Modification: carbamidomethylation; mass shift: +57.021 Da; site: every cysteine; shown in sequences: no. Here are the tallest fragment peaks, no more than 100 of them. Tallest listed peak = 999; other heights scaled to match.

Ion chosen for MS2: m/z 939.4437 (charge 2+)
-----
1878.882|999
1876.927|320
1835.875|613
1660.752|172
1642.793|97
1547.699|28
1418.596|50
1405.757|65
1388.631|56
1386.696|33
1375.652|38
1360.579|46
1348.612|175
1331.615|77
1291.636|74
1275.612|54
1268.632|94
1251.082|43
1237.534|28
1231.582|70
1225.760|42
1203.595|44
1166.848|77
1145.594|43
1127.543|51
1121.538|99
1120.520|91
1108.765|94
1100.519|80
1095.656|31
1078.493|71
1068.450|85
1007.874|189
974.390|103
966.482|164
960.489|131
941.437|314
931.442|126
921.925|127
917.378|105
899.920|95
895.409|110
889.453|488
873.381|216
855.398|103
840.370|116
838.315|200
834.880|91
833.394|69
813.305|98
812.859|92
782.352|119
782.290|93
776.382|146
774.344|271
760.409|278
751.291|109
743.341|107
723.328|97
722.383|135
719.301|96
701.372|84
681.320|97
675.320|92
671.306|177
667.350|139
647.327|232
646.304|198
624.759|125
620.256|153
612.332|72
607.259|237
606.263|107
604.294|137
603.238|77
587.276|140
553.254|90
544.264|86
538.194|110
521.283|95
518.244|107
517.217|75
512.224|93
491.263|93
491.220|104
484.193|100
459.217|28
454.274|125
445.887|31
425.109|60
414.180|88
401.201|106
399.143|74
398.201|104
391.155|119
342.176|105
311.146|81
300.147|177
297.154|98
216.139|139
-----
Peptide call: AELSEGK(carb)CAELEEELK
Estimated confidence: 0.90
Next best: none in contention
Chemical formula: C77H128N20O32S
Monoisotopic mass: 1876.8724 Da
Error: +0.2 ppm
Share of listed intensity explained: 20%
Cleavages seen: 8 of 15
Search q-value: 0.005
Precursor neutral mass: 1876.873 Da
Order not shown by the fragments: A1-S4, E5-G6, E13-K16
Matched peaks: 889.453 [y7], 760.409 [y6], 774.344 [y13-NH3^2], 647.327 [y5], 646.304 [y10^2], 1660.752 [y14-NH3], 587.276 [b6], 960.489 [y8], 895.409 [y15-NH3^2], 401.201 [b4], 1120.520 [y9], 1331.615 [y11-NH3], 1291.636 [y10], 1231.582 [b11], 1360.579 [b12], 1547.699 [y13-NH3]

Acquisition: The material is from Mus musculus. Recorded for this sample: material: sperm from caudal epididymis; time: 8 weeks old; multiplexed genotypes: Tmem232 knockout and wild type. Digestion enzyme: trypsin. Instrument for these spectra: timsTOF Pro. Fragments with a clear isotope pattern were recalculated as singly charged ions.